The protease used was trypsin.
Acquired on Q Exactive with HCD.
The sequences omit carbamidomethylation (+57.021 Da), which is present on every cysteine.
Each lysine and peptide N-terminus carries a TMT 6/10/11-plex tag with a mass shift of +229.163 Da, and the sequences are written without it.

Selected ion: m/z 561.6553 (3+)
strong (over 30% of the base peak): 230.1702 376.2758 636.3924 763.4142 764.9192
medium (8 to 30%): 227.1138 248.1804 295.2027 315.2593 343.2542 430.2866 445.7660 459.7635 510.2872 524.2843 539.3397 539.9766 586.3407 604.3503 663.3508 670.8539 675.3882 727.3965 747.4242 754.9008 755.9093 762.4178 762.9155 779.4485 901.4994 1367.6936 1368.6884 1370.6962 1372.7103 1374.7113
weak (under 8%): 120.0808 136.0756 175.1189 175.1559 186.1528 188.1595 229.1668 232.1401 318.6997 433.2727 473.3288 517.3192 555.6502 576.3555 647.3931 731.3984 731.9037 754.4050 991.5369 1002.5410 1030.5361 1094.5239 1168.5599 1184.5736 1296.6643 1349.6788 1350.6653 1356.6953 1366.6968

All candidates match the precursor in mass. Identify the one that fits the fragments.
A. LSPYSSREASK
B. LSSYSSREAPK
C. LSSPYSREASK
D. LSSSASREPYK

D
The counts of b and y ions that match are 4 for A, 6 for B, 5 for C and 13 for D.

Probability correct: 99%
Annotated peaks:
imm. Y 136.0756
cleaved tag 230.1702
a1 315.2593
y3^2 318.6997
b1 343.2542
y1 376.2758
b2 430.2866
b7^2 459.7635
b3 517.3192
b8^2 524.2843
y2 539.3397
precursor-H2O^3 555.6502
a4 576.3555
b4-H2O 586.3407
b4 604.3503
y3 636.3924
a5 647.3931
y10^2 670.8539
b5 675.3882
y4-H2O 747.4242
b6 762.4178
b7-NH3 901.4994
y6-NH3 991.5369
b8-NH3 1030.5361